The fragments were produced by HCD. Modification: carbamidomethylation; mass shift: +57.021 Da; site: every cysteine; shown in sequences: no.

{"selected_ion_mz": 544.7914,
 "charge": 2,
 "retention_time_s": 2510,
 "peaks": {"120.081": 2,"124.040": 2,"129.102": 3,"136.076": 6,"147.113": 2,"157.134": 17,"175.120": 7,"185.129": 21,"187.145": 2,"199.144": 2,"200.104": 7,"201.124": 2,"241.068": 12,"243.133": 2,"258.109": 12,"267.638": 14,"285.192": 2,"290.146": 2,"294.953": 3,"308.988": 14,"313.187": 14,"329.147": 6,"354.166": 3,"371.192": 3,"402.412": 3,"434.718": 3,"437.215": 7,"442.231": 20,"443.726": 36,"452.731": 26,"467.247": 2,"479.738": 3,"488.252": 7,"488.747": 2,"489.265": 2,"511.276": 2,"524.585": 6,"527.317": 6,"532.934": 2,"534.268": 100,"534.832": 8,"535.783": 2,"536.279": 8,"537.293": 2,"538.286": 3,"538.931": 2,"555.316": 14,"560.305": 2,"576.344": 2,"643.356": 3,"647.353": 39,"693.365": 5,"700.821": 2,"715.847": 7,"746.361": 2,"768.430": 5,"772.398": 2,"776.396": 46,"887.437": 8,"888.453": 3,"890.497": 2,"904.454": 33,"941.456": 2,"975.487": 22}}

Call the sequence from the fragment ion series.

Neutral mass 1087.568 Da (precursor m/z 544.7914, 2+).

The y ions, taken from the C-terminus, build up from water plus a proton (19.018):
y1 175.120: +156.102 = R
y2 290.146: +115.026 = D
y3 437.215: +147.069 = F
y4 534.268: +97.053 = P
y5 647.353: +113.085 = L/I
y6 776.396: +129.043 = E
y7 904.454: +128.058 = Q
y8 975.487: +71.033 = A
How far from the last y ion to MH+? 113.09 = L/I

From the N-terminus, the b series, with one proton (1.007) as its origin:
b2 185.129: +184.122 = a gap that fits A + L/I (order open)
b3 313.187: +128.058 = Q
b4 442.231: +129.044 = E
b5 555.316: +113.085 = L/I

We match the spectrum to IAQELPFDR, calculated mass 1087.566 Da. Caveat: nothing in these steps tells L from I.

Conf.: 0.99
Peak assignments: 120.081 Imm-F; 157.134 a(2); 175.120 y(1); 185.129 b(2); 200.104 AQ internal; 243.133 EL internal; 258.109 QE internal; 267.638 y(4) 2+; 285.192 a(3); 290.146 y(2); 313.187 b(3); 329.147 AQE internal; 371.192 QEL internal; 437.215 y(3); 442.231 b(4); 443.726 y(7)-H2O 2+; 452.731 y(7) 2+; 479.738 y(8)-NH3 2+; 488.252 y(8) 2+; 527.317 a(5); 534.268 y(4); 535.783 p-H2O 2+; 536.279 p-NH3 2+; 538.286 b(5)-NH3; 555.316 b(5); 647.353 y(5); 776.396 y(6); 887.437 y(7)-NH3; 904.454 y(7); 975.487 y(8)